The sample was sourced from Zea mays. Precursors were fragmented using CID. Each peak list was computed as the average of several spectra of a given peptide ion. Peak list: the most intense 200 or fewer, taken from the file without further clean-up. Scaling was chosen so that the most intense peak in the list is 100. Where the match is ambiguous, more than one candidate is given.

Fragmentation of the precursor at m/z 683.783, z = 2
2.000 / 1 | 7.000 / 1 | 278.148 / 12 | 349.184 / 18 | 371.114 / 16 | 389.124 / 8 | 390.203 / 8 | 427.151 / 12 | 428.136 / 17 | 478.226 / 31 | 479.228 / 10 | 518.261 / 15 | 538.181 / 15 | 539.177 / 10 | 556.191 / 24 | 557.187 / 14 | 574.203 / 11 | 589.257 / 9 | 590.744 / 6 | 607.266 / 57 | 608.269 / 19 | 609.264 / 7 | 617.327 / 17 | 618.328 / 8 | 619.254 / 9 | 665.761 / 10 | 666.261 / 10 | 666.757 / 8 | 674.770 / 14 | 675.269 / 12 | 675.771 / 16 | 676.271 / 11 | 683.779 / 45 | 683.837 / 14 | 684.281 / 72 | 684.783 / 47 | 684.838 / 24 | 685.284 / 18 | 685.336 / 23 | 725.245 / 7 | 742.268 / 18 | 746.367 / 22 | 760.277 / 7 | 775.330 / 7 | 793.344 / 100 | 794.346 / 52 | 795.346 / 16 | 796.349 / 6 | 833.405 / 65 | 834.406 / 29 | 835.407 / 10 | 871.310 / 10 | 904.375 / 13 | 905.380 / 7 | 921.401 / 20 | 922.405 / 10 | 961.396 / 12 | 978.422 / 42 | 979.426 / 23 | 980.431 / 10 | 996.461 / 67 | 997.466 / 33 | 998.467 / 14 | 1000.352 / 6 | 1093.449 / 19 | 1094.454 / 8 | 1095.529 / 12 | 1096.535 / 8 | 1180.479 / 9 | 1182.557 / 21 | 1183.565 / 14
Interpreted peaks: [(278.148, "y2 +MK"), (349.184, "y3 +A"), (478.226, "y4 +E"), (607.266, "y5 +E"), (793.344, "y6 +W"), (921.401, "y7 +Q"), (978.422, "y8 +G"), (1093.449, "y9 +D"), (1180.479, "y10 +S"), (590.744, "y10^2"), (619.254, "y11^2 +G"), (389.124, "b4"), (574.203, "b6 +GQ"), (760.277, "b7 +W"), (589.257, "y5-H2O"), (775.330, "y6-H2O"), (904.375, "y7-NH3"), (961.396, "y8-NH3"), (371.114, "b4-H2O"), (428.136, "b5-H2O"), (556.191, "b6-H2O"), (742.268, "b7-H2O"), (871.310, "b8-H2O"), (1000.352, "b9-H2O"), (674.770, "p-H2O^2"), (683.779, "p^2"), (479.228, "y4 13C"), (557.187, "b6-H2O 13C"), (608.269, "y5 13C"), (609.264, "y5 13C2"), (675.269, "p-H2O^2 13C"), (675.771, "p-H2O^2 13C2"), (676.271, "p-H2O^2 13C3"), (684.281, "p^2 13C"), (684.783, "p^2 13C2"), (685.284, "p^2 13C3"), (794.346, "y6 13C"), (795.346, "y6 13C2"), (796.349, "y6 13C3"), (905.380, "y7-NH3 13C"), (922.405, "y7 13C"), (979.426, "y8 13C"), (980.431, "y8 13C2"), (1094.454, "y9 13C")]
Rank 1: EGSDGQWEEAMK 0.99
PTMs: none; Matched intensity: 65%; Stretches of unproven order: M11-K12